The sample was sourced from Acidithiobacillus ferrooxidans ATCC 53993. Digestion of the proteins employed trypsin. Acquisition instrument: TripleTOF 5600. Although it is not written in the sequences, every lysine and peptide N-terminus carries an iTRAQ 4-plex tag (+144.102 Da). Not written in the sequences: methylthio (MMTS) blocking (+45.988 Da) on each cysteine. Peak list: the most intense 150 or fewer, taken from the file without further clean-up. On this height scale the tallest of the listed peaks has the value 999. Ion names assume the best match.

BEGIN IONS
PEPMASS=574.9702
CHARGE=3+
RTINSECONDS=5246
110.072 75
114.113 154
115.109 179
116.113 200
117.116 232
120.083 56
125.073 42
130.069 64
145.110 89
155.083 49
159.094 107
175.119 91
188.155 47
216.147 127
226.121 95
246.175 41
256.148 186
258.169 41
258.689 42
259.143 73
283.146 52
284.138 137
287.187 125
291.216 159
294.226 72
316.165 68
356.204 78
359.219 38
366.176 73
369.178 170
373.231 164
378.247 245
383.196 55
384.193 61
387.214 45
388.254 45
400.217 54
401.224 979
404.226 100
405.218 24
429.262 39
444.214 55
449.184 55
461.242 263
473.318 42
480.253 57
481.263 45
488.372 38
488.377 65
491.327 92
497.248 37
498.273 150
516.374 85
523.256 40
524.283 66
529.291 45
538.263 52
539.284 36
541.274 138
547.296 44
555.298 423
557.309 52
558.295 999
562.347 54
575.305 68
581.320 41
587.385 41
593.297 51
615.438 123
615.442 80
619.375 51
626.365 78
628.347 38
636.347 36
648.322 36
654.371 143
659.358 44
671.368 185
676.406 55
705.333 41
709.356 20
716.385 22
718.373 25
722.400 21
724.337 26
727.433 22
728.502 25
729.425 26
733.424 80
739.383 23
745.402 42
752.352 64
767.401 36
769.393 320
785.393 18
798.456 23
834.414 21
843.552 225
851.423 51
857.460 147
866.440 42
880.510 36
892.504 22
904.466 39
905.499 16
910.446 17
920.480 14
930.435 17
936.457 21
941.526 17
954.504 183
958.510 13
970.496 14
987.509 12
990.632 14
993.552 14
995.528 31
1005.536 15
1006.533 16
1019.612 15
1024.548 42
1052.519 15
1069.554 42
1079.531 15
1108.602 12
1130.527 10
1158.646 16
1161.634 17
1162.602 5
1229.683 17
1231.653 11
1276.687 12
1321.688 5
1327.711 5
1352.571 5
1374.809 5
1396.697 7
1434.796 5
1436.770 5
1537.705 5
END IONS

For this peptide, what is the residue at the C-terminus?
R (arginine).

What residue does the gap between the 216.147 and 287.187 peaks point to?
The two peaks differ by 71.040; this matches alanine (A), residue mass 71.037.

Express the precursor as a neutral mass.
1721.889 Da, which is the difference m/z − 1.00728 multiplied by 3.

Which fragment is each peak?
175.119 -> y1 +R, 404.226 -> y4 +AGT, 461.242 -> y5 +G, 558.295 -> y6 +P, 671.368 -> y7 +L, 857.460 -> y8 +W, 954.504 -> y9 +P, 1069.554 -> y10 +D, 216.147 -> b1 +A, 287.187 -> b2 +A, 401.224 -> b3 +N, 498.273 -> b4 +P, 555.298 -> b5 +G, 654.371 -> b6 +V, 769.393 -> b7 +D, 866.440 -> b8 +P, 1052.519 -> b9 +W, 259.143 -> y2-NH3, 316.165 -> y3-NH3, 444.214 -> y5-NH3, 541.274 -> y6-NH3, 384.193 -> b3-NH3, 538.263 -> b5-NH3, 636.347 -> b6-H2O, 752.352 -> b7-NH3, 188.155 -> a1, 373.231 -> a3, 284.138 -> internal PW, 369.178 -> internal PGVD, 159.094 -> imm(W), 145.110 -> tag ion, 114.113 -> reporter ion, 115.109 -> reporter ion, 116.113 -> reporter ion, 117.116 -> reporter ion

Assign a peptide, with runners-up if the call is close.
AANPGVDPWLPGAGTR
Confidence in the match: 0.99

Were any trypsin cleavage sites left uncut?
Zero.